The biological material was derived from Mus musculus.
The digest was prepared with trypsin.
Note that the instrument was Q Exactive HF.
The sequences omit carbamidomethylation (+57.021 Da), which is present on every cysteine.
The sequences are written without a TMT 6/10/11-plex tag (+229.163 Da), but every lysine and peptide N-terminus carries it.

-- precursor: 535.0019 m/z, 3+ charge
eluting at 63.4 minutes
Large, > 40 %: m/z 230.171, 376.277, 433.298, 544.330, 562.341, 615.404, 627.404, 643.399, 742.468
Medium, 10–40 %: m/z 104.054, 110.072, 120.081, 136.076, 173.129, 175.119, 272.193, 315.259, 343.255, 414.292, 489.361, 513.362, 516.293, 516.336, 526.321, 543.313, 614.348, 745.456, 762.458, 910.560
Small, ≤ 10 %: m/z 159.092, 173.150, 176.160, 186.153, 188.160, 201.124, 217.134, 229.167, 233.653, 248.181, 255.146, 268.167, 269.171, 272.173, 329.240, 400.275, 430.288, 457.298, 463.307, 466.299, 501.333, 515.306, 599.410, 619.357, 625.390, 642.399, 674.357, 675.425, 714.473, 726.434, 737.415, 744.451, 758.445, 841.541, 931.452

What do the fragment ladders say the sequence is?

Precursor neutral mass is 1601.984 Da (m/z 535.0019, charge state 3+).

The y ladder begins at 19.018 (water plus a proton) and is read from the C-terminus:
y1 376.277: +357.259 = K(+229.16)
y2 433.298: +57.021 = G
y3 562.341: +129.043 = E
y4 675.425: +113.084 = L/I
y5 762.458: +87.033 = S
Remaining mass between the last y ion and MH+: 840.53 = a gap, left open

b series | from N-terminus | start H+ (1.007):
b1 343.255: +342.248 = L/I with the terminal +229.16
b2 400.275: +57.020 = G
b3 457.298: +57.023 = G
b4 544.330: +87.032 = S
b5 643.399: +99.069 = V
b6 742.468: +99.069 = V
b7 841.541: +99.073 = V

The matched peptide reads LGGSVVVSLEGK and has a calculated mass of 1601.976 Da. Telling L from I takes more than these masses.

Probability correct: 99%
What each peak is: 376.277 y1, 433.298 y2, 562.341 y3, 675.425 y4, 762.458 y5, 343.255 b1, 400.275 b2, 457.298 b3, 544.330 b4, 643.399 b5, 742.468 b6, 841.541 b7, 744.451 y5-H2O, 526.321 b4-H2O, 625.390 b5-H2O, 910.560 b8-H2O, 315.259 a1, 516.336 a4, 615.404 a5, 714.473 a6, 173.129 internal-SL-CO, 201.124 internal-SL, 230.171 tag ion